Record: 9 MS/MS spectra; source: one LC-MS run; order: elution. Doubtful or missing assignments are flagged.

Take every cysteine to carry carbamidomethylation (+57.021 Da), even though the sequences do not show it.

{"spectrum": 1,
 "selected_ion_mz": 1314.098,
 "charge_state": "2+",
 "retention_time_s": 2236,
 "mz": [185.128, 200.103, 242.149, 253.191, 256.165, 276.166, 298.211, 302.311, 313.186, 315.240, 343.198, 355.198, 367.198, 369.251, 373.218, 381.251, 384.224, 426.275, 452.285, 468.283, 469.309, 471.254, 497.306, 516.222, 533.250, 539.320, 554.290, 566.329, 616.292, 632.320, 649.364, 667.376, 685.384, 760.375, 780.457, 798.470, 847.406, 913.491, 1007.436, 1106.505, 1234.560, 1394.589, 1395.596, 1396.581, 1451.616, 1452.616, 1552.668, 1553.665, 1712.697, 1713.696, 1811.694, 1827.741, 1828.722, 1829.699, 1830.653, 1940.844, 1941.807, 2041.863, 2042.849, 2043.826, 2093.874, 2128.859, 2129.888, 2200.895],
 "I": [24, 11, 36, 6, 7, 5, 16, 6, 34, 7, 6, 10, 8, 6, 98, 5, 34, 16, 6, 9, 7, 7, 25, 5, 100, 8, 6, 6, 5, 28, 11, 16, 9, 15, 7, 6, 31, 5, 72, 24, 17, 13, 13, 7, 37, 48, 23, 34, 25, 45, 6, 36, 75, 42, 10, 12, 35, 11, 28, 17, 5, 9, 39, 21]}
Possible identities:
  LAIQASTLDCTGCQVCSQVCPTR isolated at M+2, probability 95%
  LAIQASTLDCTGCQ(+0.98)VCSQVCPTR isolated at M+1, probability 5%
PTMs: only the fixed ones | Neutral mass: 2626.181 Da (M+2 peak) | Order not fixed by the main ion series: L1-A2, T22-R23
What each peak is for the leading candidate:
276.166: y2 +TR
373.218: y3 +P
533.250: y4 +C
632.320: y5 +V
760.375: y6 +Q
847.406: y7 +S
1007.436: y8 +C
1106.505: y9 +V
1234.560: y10 +Q
1394.589: y11 +C
1451.616: y12 +G
1552.668: y13 +T
1712.697: y14 +C
1827.741: y15 +D
2041.863: y17 +TL
2128.859: y18 +S
185.128: b2 +LA
298.211: b3 +I
426.275: b4 +Q
497.306: b5 +A
685.384: b7 +ST
798.470: b8 +L
913.491: b9 +D
516.222: y4-NH3
566.329: b6-H2O
667.376: b7-H2O
780.457: b8-H2O
469.309: a5
200.103: int(QA)
242.149: int(IQ)
313.186: int(AIQ)
384.224: int(AIQA)
1395.596: y11 iso1
1452.616: y12 iso1
1553.665: y13 iso1
1713.696: y14 iso1

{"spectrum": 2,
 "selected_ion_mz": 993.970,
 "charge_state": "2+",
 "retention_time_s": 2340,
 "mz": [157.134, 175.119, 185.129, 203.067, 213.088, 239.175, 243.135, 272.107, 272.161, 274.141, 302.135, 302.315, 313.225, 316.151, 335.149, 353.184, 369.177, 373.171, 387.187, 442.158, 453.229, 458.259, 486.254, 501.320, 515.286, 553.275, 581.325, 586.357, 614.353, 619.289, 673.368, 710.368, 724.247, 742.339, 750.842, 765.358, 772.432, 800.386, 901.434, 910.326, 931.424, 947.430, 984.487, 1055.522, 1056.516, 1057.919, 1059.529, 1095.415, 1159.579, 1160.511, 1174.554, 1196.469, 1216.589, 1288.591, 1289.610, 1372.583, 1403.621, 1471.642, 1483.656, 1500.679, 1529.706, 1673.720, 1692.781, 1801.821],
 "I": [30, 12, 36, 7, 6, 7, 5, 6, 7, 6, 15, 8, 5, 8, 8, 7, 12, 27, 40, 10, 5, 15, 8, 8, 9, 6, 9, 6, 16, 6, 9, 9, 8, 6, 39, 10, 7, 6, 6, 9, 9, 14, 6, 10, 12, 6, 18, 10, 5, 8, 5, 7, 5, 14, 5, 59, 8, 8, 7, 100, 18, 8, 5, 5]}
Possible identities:
  AISDVPDNDSYVEMFRK isolated at M+1, probability 99%
PTMs: none | Neutral mass: 1985.925 Da (M+1 peak) | Order not fixed by the main ion series: A1-I2, S10-V12, M14-K17
What each peak is:
581.325: y4
710.368: y5 +E
1059.529: y8 +SYV
1174.554: y9 +D
1288.591: y10 +N
1403.621: y11 +D
1500.679: y12 +P
750.842: y12²⁺
800.386: y13²⁺ +V
1801.821: y15 +SD
185.129: b2 +AI
272.161: b3 +S
387.187: b4 +D
486.254: b5 +V
1483.656: y12-NH3
742.339: y12-NH3²⁺
369.177: b4-H2O
157.134: a2
458.259: a5
203.067: int(SD)
213.088: int(PD)
302.135: int(SDV)
316.151: int(ISD)
442.158: int(PDND)

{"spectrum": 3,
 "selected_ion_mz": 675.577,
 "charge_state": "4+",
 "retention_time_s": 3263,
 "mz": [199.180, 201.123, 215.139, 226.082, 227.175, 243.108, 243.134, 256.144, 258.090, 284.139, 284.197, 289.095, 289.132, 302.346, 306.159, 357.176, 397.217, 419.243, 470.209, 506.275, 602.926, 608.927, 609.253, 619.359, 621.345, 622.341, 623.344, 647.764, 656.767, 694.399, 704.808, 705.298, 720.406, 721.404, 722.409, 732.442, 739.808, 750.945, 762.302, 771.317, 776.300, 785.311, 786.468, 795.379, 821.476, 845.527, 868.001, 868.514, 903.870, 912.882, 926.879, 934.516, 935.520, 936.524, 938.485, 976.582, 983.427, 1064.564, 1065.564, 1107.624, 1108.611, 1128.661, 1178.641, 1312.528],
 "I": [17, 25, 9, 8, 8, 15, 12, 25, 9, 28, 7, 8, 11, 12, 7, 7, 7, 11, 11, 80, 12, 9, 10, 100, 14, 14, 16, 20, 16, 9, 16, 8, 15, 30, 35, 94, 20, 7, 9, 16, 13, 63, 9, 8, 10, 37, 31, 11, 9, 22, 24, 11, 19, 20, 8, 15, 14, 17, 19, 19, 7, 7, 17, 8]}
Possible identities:
  EVSVDHQYHGCPCPWLIISLMR isolated at M+2, probability 90%
PTMs: only the fixed ones | Neutral mass: 2698.279 Da (M+2 peak) | Order not fixed by the main ion series: E1-C11, P14-W15, M21-R22
What each peak is:
306.159: y2 +MR
419.243: y3 +L
506.275: y4 +S
619.359: y5 +I
732.442: y6 +I
845.527: y7 +L
1128.661: y9 +PW
1312.528: b11
656.767: b11²⁺
705.298: b12²⁺ +P
785.311: b13²⁺ +C
926.879: b15²⁺ +PW
983.427: b16²⁺ +L
289.132: y2-NH3
647.764: b11-H2O²⁺
776.300: b13-H2O²⁺
201.123: a2
199.180: int(LI-CO)
227.175: int(LI)
256.144: int(PW-CO)
258.090: int(CP)
284.139: int(PW)

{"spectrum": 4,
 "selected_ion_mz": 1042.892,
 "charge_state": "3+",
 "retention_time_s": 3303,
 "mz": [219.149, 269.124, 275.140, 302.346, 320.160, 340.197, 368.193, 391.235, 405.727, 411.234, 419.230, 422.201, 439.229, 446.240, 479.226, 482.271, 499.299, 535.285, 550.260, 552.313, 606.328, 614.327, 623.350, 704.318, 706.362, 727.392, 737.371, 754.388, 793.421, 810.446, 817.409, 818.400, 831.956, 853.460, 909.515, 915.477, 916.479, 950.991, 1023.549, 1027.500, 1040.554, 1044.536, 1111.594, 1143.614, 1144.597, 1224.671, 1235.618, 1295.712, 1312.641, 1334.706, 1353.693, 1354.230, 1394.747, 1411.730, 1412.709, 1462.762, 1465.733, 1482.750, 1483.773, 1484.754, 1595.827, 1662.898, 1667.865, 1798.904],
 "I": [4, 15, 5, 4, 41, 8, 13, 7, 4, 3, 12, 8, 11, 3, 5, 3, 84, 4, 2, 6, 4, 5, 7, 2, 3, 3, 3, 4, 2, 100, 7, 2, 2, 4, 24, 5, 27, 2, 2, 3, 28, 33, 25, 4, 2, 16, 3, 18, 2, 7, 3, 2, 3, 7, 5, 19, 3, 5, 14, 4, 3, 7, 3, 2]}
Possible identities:
  TAFVPGYKEELVQPGNVALAMVPVDPLNR isolated at M+2, probability 90%
PTMs: none | Neutral mass: 3125.654 Da (M+2 peak) | Order not fixed by the main ion series: T1-F3, P5-L11, P14-V17, P23-V24, P26-R29
What each peak is:
499.299: y4
614.327: y5 +D
810.446: y7 +PV
405.727: y7²⁺
909.515: y8 +V
1040.554: y9 +M
1111.594: y10 +A
1224.671: y11 +L
1295.712: y12 +A
1662.898: y16
831.956: y16²⁺
320.160: b3 +TAF
419.230: b4 +V
1235.618: b11
1334.706: b12 +V
1462.762: b13 +Q
915.477: b17²⁺
950.991: b18²⁺ +A
482.271: y4-NH3
793.421: y7-NH3
1394.747: y26-NH3²⁺
391.235: a4
269.124: int(PGN)
368.193: int(PGNV)
439.229: int(PGNVA)
446.240: int(PGYK)
552.313: int(PGNVAL)

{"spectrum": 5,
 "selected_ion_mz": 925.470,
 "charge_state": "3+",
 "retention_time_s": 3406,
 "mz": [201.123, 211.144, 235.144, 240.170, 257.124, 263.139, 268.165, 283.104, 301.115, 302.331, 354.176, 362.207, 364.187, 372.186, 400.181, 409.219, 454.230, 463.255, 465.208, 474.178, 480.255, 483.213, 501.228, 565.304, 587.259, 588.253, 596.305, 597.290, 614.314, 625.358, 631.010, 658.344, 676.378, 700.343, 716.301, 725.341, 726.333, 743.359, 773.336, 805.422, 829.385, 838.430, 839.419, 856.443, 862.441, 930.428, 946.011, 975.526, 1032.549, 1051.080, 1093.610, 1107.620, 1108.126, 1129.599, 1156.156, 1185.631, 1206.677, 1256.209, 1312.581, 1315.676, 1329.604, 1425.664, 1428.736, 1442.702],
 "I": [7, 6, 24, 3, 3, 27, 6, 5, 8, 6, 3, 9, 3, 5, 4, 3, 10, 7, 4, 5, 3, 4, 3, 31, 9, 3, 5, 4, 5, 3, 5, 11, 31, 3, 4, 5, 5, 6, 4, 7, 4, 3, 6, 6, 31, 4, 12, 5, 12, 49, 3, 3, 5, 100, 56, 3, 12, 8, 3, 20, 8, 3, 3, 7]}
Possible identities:
  EGNITLELGCQQIWPGLGEPVASFR isolated at M+3, probability 90%
PTMs: only the fixed ones | Neutral mass: 2773.388 Da (M+3 peak) | Order not fixed by the main ion series: E1-N3, I4-I13, P20-V21, S23-R25
What each peak is:
409.219: y3 +SFR
480.255: y4 +A
676.378: y6 +PV
805.422: y7 +E
862.441: y8 +G
975.526: y9 +L
1032.549: y10 +G
1129.599: y11 +P
565.304: y11²⁺
1315.676: y12 +W
658.344: y12²⁺
301.115: b3 +EGN
283.104: b3-H2O
257.124: int(QQ)
268.165: int(PGL)
454.230: int(PGLGE)
474.178: int(GCQQ)

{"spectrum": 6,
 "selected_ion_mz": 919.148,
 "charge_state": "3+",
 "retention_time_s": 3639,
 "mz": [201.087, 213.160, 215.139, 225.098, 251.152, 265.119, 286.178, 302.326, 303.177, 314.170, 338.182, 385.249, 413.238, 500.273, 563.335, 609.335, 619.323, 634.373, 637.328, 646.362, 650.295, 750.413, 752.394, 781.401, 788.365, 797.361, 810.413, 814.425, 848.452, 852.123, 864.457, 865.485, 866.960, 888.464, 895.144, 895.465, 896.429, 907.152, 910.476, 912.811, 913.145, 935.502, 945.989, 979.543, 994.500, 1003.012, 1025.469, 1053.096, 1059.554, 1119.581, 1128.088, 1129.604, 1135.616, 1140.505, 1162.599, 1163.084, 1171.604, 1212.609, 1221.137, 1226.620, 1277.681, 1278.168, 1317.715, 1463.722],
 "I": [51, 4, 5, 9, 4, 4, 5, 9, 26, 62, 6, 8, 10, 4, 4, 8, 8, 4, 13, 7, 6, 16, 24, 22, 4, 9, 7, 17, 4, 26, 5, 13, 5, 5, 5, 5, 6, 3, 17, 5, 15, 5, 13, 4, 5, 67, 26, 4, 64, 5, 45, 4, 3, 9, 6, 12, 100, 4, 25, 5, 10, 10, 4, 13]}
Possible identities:
  AELVSHLNASLRPLIDEVFSMEQR isolated at M+1, probability 99%
PTMs: none | Neutral mass: 2754.422 Da (M+1 peak) | Order not fixed by the main ion series: A1-E2, P13-I15, S20-E22, Q23-R24
What each peak is:
303.177: y2 +QR
650.295: y5 +SME
797.361: y6 +F
896.429: y7 +V
1025.469: y8 +E
1140.505: y9 +D
1463.722: y12 +PLI
810.413: y13²⁺ +R
866.960: y14²⁺ +L
910.476: y15²⁺ +S
945.989: y16²⁺ +A
1003.012: y17²⁺ +N
1059.554: y18²⁺ +L
1128.088: y19²⁺ +H
1171.604: y20²⁺ +S
1221.137: y21²⁺ +V
814.425: y21³⁺
1277.681: y22²⁺ +L
852.123: y22³⁺
201.087: b2 +AE
314.170: b3 +L
413.238: b4 +V
500.273: b5 +S
637.328: b6 +H
750.413: b7 +L
864.457: b8 +N
935.502: b9 +A
1135.616: b11 +SL
646.362: b12²⁺ +R
865.485: b16²⁺
979.543: b18²⁺ +EV
1226.620: b22²⁺
994.500: y17-NH3²⁺
1119.581: y19-NH3²⁺
1162.599: y20-H2O²⁺
1163.084: y20-NH3²⁺
1212.609: y21-NH3²⁺
619.323: b6-H2O
286.178: a3
609.335: a6
912.811: precursor-H2O³⁺
913.145: precursor-NH3³⁺
213.160: int(LV)
225.098: int(SH)
251.152: int(HL)
338.182: int(SHL)

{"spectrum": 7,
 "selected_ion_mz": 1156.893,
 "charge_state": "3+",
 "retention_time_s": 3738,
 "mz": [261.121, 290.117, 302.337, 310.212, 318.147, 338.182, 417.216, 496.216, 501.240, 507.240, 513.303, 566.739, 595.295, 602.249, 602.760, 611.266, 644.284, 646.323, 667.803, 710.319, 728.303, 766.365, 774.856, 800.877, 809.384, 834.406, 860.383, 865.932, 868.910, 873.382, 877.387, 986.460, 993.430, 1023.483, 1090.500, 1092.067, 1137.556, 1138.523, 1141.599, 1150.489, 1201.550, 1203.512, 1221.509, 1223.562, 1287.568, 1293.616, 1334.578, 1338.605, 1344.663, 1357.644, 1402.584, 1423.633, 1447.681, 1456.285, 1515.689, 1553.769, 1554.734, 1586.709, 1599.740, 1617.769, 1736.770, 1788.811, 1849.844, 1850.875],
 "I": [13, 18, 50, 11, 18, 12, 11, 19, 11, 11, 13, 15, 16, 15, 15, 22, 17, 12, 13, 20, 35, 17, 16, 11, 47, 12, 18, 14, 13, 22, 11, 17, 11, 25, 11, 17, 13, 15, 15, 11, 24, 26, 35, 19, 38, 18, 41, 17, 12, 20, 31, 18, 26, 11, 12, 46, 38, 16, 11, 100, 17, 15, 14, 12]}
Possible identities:
  LSHYFNDDASALLTMGLPYGVNTLYDVMM(+15.99)AK isolated at M+2, probability 50%
  LSHYFNDDASALLTMGLPYGVNTLYDVM(+15.99)MAK isolated at M+2, probability 35%
Neutral mass: 3467.657 Da (M+2 peak)
What each peak is for the leading candidate:
496.216: y4
595.295: y5 +V
710.319: y6 +D
873.382: y7 +Y
986.460: y8 +L
1201.550: y10 +NT
1357.644: y12 +GV
1617.769: y14 +PY
809.384: y14²⁺
865.932: y15²⁺ +L
338.182: b3 +LSH
501.240: b4 +Y
877.387: b7 +FND
1150.489: b10 +DAS
1221.509: b11 +A
611.266: b11²⁺
1334.578: b12 +L
667.803: b12²⁺
1447.681: b13 +L
774.856: b14²⁺ +T
1736.770: b16 +MG
868.910: b16²⁺
1849.844: b17 +L
646.323: y6-CH4SO
1137.556: y10-CH4SO
1553.769: y14-CH4SO
1599.740: y14-H2O
800.877: y14-NH3²⁺
566.739: b10-H2O²⁺
1203.512: b11-H2O
602.249: b11-H2O²⁺
602.760: b11-NH3²⁺
766.365: b14-NH3²⁺
860.383: b16-NH3²⁺
261.121: int(PY)
290.117: int(TMG)

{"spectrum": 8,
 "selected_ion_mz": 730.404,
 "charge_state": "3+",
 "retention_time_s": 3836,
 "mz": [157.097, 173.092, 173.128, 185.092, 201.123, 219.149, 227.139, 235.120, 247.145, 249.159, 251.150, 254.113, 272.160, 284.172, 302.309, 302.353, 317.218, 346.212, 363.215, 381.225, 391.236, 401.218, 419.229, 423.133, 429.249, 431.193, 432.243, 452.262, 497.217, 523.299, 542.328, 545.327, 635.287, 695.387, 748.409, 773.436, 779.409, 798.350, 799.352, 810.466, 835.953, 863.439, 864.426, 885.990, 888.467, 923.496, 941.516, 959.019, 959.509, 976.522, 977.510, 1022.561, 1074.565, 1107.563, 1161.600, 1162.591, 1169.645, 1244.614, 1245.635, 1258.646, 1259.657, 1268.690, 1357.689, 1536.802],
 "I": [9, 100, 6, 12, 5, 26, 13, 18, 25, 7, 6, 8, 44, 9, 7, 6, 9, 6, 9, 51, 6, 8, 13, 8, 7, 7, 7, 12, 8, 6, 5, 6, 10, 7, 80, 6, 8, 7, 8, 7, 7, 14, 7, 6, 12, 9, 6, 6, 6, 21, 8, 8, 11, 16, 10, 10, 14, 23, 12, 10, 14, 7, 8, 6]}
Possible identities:
  TAVFVLSLLHMIDPQAAPHK isolated at M+1, probability 99%
PTMs: none | Neutral mass: 2188.190 Da (M+1 peak) | Order not fixed by the main ion series: T1-A2, S7-L9, P14-Q15, H19-K20
What each peak is:
284.172: y2 +HK
381.225: y3 +P
452.262: y4 +A
523.299: y5 +A
748.409: y7 +PQ
863.439: y8 +D
976.522: y9 +I
1107.563: y10 +M
1244.614: y11 +H
779.409: y14²⁺ +SLL
835.953: y15²⁺ +L
959.019: y17²⁺ +FV
173.092: b2 +TA
272.160: b3 +V
419.229: b4 +F
363.215: y3-H2O
401.218: b4-H2O
391.236: a4
173.128: int(LS-CO)
201.123: int(LS)
219.149: int(VF-CO)
235.120: int(PH)
247.145: int(VF)
251.150: int(LH)
346.212: int(VFV)
497.217: int(HMID)

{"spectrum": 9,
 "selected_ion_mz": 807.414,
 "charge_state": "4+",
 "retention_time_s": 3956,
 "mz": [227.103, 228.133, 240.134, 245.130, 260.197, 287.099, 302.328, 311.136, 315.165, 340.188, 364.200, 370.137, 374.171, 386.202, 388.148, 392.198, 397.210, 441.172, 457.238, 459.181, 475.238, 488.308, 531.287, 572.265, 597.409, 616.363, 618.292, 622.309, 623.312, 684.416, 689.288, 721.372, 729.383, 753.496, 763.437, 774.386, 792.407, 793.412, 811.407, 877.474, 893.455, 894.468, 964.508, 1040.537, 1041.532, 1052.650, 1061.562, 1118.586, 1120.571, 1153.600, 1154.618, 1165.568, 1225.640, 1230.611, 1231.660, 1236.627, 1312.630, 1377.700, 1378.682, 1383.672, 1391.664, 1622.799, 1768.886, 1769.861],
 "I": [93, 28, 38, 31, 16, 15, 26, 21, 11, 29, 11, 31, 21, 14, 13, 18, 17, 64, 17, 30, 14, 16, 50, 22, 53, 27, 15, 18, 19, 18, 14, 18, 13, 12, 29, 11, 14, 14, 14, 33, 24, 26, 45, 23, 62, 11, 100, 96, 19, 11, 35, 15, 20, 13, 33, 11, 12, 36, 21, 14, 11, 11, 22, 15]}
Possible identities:
  ASVQAFLQDNRFPFFPELGPSNFQDLLK isolated at M+1, probability 90%
  ASVQAFLQDN(+0.98)RFPFFPELGPSNFQDLLK, probability 5%
PTMs: none | Neutral mass: 3225.627 Da (M+1 peak) | Order not fixed by the main ion series: A1-Q4, F6-R11, P13-F14, P16-E17, D25-L26, L27-K28
What each peak is for the leading candidate:
260.197: y2 +LK
488.308: y4 +DL
616.363: y5 +Q
763.437: y6 +F
877.474: y7 +N
964.508: y8 +S
1061.562: y9 +P
531.287: y9²⁺
1118.586: y10 +G
1231.660: y11 +L
729.383: y13²⁺ +PE
386.202: b4
457.238: b5 +A
1230.611: b11
1377.700: b12 +F
811.407: b14²⁺ +PF
1768.886: b15 +F
240.134: b3-H2O
315.165: int(SVQ)
340.188: int(PEL)
374.171: int(FPE)
392.198: int(FPF)
397.210: int(PELG)
618.292: int(PFFPE)
689.288: int(PSNFQD)

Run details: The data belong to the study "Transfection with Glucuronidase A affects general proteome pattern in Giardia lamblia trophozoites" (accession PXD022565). The biological material was derived from Giardia duodenalis assemblage B. Conditions of this sample: strain: WBC6; material: trophozoites; genotype: wild type (untransfected); medium: modified TYI-S-33. Digested with trypsin. Data were collected with HCD fragmentation on Q Exactive HF.